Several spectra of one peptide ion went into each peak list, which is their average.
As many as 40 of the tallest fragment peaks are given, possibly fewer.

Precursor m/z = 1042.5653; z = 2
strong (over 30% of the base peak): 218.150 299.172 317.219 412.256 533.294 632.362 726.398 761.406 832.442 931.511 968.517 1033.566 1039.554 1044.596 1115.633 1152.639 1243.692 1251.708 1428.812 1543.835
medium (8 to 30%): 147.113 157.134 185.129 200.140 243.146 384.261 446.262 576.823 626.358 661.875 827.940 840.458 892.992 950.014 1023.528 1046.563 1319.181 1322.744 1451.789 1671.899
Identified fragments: y1 +K (147.113) | y2 +A (218.150) | y3 +V (317.219) | y4 +E (446.262) | y5 +S (533.294) | y6 +V (632.362) | y7 +E (761.406) | y8 +A (832.442) | y9 +V (931.511) | y10 +I (1044.596) | y11 +A (1115.633) | y12 +Q (1243.692) | b2 +AL (185.129) | b3 +N (299.172) | b4 +L (412.256) | y2-H2O (200.140) | y15-H2O++ (827.940) | a2 (157.134) | a4 (384.261) | parent-H2O++ (1033.566)
Plausible peptides: {"ALNLQDK(cm)QAIVAEVSEVAK": 0.99}
Modifications: carboxymethylation on K7; Elemental formula: C90H154N24O32; Theoretical neutral mass: 2083.1161 Da; From protein: Large ribosomal subunit protein uL10 (rplJ, P0A7J3); Location: 2-20; Organism: Escherichia coli

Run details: The sample material stems from Escherichia coli. The method of fragmentation was HCD.